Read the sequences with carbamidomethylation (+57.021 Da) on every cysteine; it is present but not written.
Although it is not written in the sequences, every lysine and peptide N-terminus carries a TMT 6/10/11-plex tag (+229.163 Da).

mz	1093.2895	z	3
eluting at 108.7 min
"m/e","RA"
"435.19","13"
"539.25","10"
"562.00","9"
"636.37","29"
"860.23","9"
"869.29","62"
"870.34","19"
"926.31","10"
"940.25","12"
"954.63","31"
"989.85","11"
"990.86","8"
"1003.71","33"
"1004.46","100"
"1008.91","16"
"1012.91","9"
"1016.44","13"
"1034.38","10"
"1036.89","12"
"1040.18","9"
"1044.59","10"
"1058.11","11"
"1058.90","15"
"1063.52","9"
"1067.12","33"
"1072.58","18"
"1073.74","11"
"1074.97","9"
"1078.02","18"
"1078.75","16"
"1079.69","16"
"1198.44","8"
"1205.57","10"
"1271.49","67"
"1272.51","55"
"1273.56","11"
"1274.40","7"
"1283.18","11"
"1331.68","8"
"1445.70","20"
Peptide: VPLPSEILGPVDQYLGVPYAAPPIGEK
Conf.: good, 90%
Calculated monoisotopic mass: 3276.8415 Da | Mass error: +1.6 ppm | Bond coverage: 9 of 26 | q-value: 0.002 | Measured neutral mass: 3276.847 Da | Stretches of unproven order: V1-L3, P4-G9, P10-V11, D12-L15, P18-A20, P22-I24, G25-K27
Interpreted peaks: 435.19 [y6++], 539.25 [b3], 562.00 [y3], 636.37 [b4 or y10++], 860.23 [b14-H2O++], 869.29 [y6], 870.34 [y6 13C], 926.31 [b15++], 940.25 [y7], 954.63 [b16++], 1004.46 [b17++], 1072.58 [y18++], 1271.49 [y10], 1272.51 [y10 13C], 1331.68 [b11]

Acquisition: The sample material stems from Mus musculus. Peptides were produced with trypsin as the protease. Spectra were acquired by CID fragmentation. Fragment tolerance: 0.5 m/z.